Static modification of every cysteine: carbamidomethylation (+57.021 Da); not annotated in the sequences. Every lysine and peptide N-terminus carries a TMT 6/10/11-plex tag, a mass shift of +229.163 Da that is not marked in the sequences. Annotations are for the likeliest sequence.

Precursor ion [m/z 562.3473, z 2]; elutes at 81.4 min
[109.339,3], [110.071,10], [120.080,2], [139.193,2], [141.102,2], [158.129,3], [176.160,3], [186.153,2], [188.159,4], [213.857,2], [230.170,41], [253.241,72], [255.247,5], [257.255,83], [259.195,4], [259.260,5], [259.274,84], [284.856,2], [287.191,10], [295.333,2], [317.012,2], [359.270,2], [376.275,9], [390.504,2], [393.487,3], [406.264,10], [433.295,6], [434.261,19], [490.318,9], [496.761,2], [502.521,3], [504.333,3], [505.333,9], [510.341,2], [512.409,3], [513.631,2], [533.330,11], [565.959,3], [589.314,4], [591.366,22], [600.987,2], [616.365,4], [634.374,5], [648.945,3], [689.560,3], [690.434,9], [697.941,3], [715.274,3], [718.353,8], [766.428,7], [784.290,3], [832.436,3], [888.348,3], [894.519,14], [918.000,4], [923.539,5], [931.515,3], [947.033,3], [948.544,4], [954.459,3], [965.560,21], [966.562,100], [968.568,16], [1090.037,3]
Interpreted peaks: 376.275 y1 | 433.295 y2 | 490.318 y3 | 591.366 y4 | 690.434 y5 | 287.191 b1 | 434.261 b2 | 533.330 b3 | 634.374 b4 | 616.365 b4-H2O | 259.195 a1 | 406.264 a2 | 505.333 a3 | 120.080 imm F | 230.170 intact tag
Likeliest peptide: GFVTGGK (high)
Modified residues: only the fixed ones | Monoisotopic mass: 1122.6803 Da | Error: -0.2 ppm | Bonds covered: 6 of 6 | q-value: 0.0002

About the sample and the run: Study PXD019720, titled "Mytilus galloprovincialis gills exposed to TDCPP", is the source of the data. Material from Mytilus galloprovincialis was analysed. Sample details: run type: fraction series; material: gills; mixed conditions: control, solvent control (acetone) and TDCPP 10 µg/L at 7 and 28 days; extract: high pH reversed-phase peptide fraction; fraction: fraction 7. Proteolytic enzyme: trypsin. MS used: LTQ Orbitrap Elite.